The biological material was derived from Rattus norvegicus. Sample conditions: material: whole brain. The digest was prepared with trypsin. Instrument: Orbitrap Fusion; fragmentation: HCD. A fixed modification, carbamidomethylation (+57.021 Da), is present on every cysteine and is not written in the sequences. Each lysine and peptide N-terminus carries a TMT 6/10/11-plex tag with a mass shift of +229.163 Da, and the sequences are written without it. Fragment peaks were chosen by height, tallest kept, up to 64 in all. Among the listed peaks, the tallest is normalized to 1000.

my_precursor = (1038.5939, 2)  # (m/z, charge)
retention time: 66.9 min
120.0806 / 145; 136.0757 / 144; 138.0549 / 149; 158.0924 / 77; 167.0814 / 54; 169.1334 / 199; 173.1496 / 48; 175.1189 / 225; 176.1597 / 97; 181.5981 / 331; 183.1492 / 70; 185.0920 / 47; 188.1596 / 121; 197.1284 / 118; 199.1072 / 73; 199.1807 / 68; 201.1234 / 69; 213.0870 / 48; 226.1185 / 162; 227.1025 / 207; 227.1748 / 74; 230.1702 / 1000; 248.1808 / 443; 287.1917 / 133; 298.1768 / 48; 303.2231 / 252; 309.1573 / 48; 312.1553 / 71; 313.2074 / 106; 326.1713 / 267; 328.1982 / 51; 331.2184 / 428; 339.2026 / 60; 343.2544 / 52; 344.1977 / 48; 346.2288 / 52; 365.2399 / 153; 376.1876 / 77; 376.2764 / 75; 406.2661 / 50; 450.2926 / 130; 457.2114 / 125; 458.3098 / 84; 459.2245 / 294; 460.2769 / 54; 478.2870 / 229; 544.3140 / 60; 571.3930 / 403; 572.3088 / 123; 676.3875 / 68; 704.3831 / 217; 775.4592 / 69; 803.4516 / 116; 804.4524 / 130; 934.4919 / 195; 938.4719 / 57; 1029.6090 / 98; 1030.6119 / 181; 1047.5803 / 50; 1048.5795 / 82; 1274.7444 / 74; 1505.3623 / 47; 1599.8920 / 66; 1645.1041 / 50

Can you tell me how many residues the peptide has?
16 residues long.

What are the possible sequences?
1) TFPEVMIPVFDILLGR	very strong

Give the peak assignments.
- 120.0806: Imm-F
- 158.0924: y1-NH3
- 175.1189: y1
- 230.1702: whole tag
- 303.2231: a1
- 326.1713: int. PEV
- 328.1982: y3-NH3
- 331.2184: b1
- 344.1977: int. PVF
- 376.1876: int. FDI
- 450.2926: a2
- 457.2114: int. PEVM
- 458.3098: y4
- 459.2245: int. PVFD
- 460.2769: b2-H2O
- 478.2870: b2
- 571.3930: y5
- 572.3088: int. PVFDI
- 676.3875: a4
- 704.3831: b4
- 775.4592: a5
- 803.4516: b5
- 934.4919: b6
- 1029.6090: y9
- 1047.5803: b7

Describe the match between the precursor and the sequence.
m/z calculated: 1038.5919. Resulting error: +1.9 ppm.

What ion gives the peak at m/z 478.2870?
At m/z 478.2870: b2, corresponding to the first 2 residues (TF), charge 1+.